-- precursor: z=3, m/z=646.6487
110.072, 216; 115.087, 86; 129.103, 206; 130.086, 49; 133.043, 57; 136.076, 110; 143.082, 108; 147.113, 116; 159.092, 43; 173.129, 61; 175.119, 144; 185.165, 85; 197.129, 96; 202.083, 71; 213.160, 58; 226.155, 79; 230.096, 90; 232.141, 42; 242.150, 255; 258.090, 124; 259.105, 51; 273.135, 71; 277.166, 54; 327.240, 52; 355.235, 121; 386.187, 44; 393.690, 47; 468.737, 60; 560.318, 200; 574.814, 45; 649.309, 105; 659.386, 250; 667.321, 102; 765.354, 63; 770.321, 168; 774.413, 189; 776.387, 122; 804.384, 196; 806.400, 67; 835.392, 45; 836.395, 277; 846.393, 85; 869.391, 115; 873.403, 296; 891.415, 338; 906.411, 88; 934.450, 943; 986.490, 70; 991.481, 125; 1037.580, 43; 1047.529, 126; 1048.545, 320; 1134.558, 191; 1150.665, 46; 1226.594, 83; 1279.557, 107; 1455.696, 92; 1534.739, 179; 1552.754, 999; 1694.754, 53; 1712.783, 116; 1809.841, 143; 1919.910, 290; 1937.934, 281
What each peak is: 175.12 [y1 +R], 232.14 [y2 +G], 560.32 [y5 +SQL], 659.39 [y6 +V], 774.41 [y7 +D], 934.45 [y8 +C(+57.02)], 1047.53 [y9 +I], 1134.56 [y10 +S], 1455.70 [y13 +PSH], 1552.75 [y14 +P], 1712.78 [y15 +C(+57.02)], 1809.84 [y16 +P], 226.16 [b2 +KP], 386.19 [b3 +C(+57.02)], 667.32 [b6 +PPS], 804.38 [b7 +H], 891.42 [b8 +S], 1279.56 [b11 +IC(+57.02)D], 1534.74 [y14-H2O], 649.31 [b6-H2O], 393.69 [b7-H2O²⁺], 873.40 [b8-H2O], 986.49 [b9-H2O], 776.39 [a7], 1937.93 [precursor], 230.10 [internal PC(+57.02)-CO], 242.15 [internal QL], 258.09 [internal PC(+57.02)], 110.07 [imm H], 133.04 [imm C(cam)]
Leading candidate: KPC(+57.02)PPSHSIC(+57.02)DVSQLGR
Posterior probability: 99%
Close rivals: none close
PTMs: carbamidomethylation on C3 and carbamidomethylation on C10
Chemical formula: C80H132N26O26S2
Calculated monoisotopic mass: 1936.9248 Da
Mass error: -0.2 ppm
Backbone bonds with an ion: 13 of 16
Taxon: Trypanosoma brucei
Neutral mass: 1936.924 Da
Stretches of unproven order: P5-S6, S13-L15

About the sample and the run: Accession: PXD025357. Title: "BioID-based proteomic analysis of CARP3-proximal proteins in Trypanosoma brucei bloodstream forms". The sample analysed here came from Trypanosoma brucei. Cleaved with trypsin. The data come from Q Exactive. Processing: isotope clusters collapsed and converted to charge 1; other peaks left as measured.